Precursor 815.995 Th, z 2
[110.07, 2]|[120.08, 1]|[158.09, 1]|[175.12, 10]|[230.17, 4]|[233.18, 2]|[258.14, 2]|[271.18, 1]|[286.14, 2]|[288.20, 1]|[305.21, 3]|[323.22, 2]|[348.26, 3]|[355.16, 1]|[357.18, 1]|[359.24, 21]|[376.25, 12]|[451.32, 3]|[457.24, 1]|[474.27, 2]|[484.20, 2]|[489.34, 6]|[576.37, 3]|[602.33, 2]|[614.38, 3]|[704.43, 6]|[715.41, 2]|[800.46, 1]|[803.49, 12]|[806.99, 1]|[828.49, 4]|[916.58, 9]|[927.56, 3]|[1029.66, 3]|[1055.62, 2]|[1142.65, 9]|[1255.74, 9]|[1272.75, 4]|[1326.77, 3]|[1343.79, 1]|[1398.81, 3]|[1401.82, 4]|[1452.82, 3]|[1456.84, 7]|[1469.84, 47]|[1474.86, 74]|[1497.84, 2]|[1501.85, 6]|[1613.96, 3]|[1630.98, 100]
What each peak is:
- y1, 175.12
- y2, 288.20
- y3, 359.24
- y4, 474.27
- y5, 602.33
- y6, 715.41
- y7, 828.49
- y8, 927.56
- y9, 1055.62
- y10, 1142.65
- y11, 1255.74
- b1, 376.25
- b2, 489.34
- b3, 576.37
- b4, 704.43
- b5, 803.49
- b6, 916.58
- b7, 1029.66
- b9, 1272.75
- b10, 1343.79
- y1-NH3, 158.09
- y2-NH3, 271.18
- y4-NH3, 457.24
- a1, 348.26
- precursor-H2O^2, 806.99
- precursor, 1630.98
- internal LQD, 357.18
- tag ion, 305.21
Shortlist:
  [+304.2071]-ALSQVLLQDAIR (99%)
Theoretical neutral mass: 1629.9738 Da
From protein: LOW QUALITY PROTEIN: atlastin-3-like (LOC103057625, A0A9F2WL03)
Location: 27-38
Precursor neutral mass: 1629.975 Da

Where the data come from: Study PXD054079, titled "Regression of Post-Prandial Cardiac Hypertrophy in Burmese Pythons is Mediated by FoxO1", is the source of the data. The sample originates from Python bivittatus. Conditions of this sample: material: heart ventricle tissue; mixed: pooled feeding timepoints (TMT multiplex). Proteolysis was carried out with trypsin. The spectra were recorded on Q Exactive HF-X. Where isotope peaks gave a fragment's charge, it was converted to its singly charged m/z.